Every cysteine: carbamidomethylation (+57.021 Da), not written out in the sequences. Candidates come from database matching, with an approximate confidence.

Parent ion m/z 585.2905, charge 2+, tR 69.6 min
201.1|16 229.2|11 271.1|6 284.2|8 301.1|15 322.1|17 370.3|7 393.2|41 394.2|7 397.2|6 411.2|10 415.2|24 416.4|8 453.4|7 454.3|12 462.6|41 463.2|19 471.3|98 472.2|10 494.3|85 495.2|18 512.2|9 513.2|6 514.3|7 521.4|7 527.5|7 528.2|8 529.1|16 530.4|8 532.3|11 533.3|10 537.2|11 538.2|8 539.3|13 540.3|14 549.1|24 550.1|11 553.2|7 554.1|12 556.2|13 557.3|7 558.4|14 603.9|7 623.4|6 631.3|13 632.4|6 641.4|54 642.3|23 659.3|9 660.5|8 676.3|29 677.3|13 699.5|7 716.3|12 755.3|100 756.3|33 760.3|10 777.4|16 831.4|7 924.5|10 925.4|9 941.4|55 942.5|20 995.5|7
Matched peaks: a2 (201.1); b2 (229.2); y2 (322.1); y3 (393.2); y3 13C (394.2); b3-18 (397.2); b3 (415.2); b3 13C (416.4); y7^2 (471.3); y4 (494.3); y4 13C (495.2); b4-17 (512.2); b4 (529.1); y5-18 (623.4); y5 (641.4); y5 13C (642.3); b5-17 (659.3); b5 (676.3); b5 13C (677.3); y6 (755.3); y6 13C (756.3); b6-17 (760.3); b6 (777.4); b7-17 (831.4); y7 (941.4); y7 13C (942.5); b8 (995.5)
Top candidate: DLWNFTAFR (firm, 99%)
PTMs: none
Mass error: -0.1 ppm
Share of listed intensity explained: 65%
Backbone bonds with an ion: 7 of 8
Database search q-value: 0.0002
From protein: Putative calcium channel protein (TCDM_04064, V5B283)
Location: 443-451

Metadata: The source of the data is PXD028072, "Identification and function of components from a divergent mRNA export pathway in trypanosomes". This sample is of Trypanosoma cruzi Dm28c origin. Experimental condition: strain: Dm28c; genotype: wild type. Enzyme used for proteolysis: trypsin. The measurements were made on LTQ Orbitrap XL ETD. MS2 resolution: low (0.5 m/z tolerance).